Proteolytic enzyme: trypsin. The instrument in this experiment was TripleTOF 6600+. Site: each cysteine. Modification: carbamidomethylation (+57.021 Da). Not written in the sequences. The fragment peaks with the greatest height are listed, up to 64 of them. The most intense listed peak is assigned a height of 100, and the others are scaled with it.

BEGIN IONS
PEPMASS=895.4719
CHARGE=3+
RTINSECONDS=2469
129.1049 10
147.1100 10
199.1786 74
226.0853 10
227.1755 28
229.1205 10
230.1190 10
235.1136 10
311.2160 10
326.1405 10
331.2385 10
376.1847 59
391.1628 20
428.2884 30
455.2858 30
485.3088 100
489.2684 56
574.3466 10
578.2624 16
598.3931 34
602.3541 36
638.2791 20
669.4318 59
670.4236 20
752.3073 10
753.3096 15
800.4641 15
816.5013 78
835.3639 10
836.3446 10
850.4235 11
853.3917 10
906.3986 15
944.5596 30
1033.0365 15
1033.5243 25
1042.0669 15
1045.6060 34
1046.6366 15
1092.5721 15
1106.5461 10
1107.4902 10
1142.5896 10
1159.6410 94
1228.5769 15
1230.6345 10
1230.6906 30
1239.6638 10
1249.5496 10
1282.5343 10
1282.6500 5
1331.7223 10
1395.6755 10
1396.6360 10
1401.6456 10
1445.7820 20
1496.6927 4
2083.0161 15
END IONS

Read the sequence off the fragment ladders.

Precursor record: m/z 895.4719 | charge 3+ | neutral mass 2683.394 Da.

y series, read from the C-terminus, starting from water plus a proton (19.018):
y1 147.1100: +128.0922 = K
y3 331.2385: +184.1285 = a gap, perhaps A + L/I
y4 428.2884: +97.0499 = P
y5 485.3088: +57.0204 = G
y6 598.3931: +113.0843 = L/I
y7 669.4318: +71.0387 = A
y8 816.5013: +147.0695 = F
y9 944.5596: +128.0583 = Q
y10 1045.6060: +101.0464 = T
y11 1159.6410: +114.0350 = N
y12 1230.6906: +71.0496 = A
y13 1331.7223: +101.0317 = T
y14 1445.7820: +114.0597 = N
Intact peptide (MH+) less the final y ion: 1238.62 = a gap, left open

b series | from N-terminus | start H+ (1.007):
b2 227.1755: +226.1682 = perhaps L/I + L/I
b4 455.2858: +228.1103 = a gap, perhaps D + L/I, or E + V, or M + P
b5 602.3541: +147.0683 = F
b7 800.4641: +198.1100 = a gap, perhaps P + T

Joining the ladders at b 800.4641 and y 1445.7820: 439.16 = a gap, left open

So far the sequence reads <226.1682><228.1103>F<198.1100><439.16>NTANTQFALGP<184.1285>K, with masses in place of the unread parts. L = Leu or Ile.

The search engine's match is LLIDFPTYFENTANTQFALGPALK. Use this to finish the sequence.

Gap 226.1682 -> LL (226.168)
Gap 228.1103 -> ID (228.111)
Gap 198.1100 -> PT (198.100)
Gap 439.16 -> YFE (439.174)
Gap 184.1285 -> AL (184.121)
Calculated mass 2683.390 Da; observed 2683.394 Da.

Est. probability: 0.99
Matched peaks: y5 = 485.3088, y11 = 1159.6410, y8 = 816.5013, a2 = 199.1786, int IDF = 376.1847, y7 = 669.4318, int LIDF = 489.2684, b5 = 602.3541, y6 = 598.3931, y10 = 1045.6060, y12 = 1230.6906, y4 = 428.2884, b4 = 455.2858, y9 = 944.5596, b2 = 227.1755, y19-NH3^2 = 1033.5243, int FEN = 391.1628, int PTYFE = 638.2791, y14 = 1445.7820, y19 = 2083.0161, b7 = 800.4641, y19-H2O^2 = 1033.0365, b9-H2O = 1092.5721, y1 = 147.1100, int ID = 229.1205, y3 = 331.2385, y20-H2O^2 = 1106.5461, y13 = 1331.7223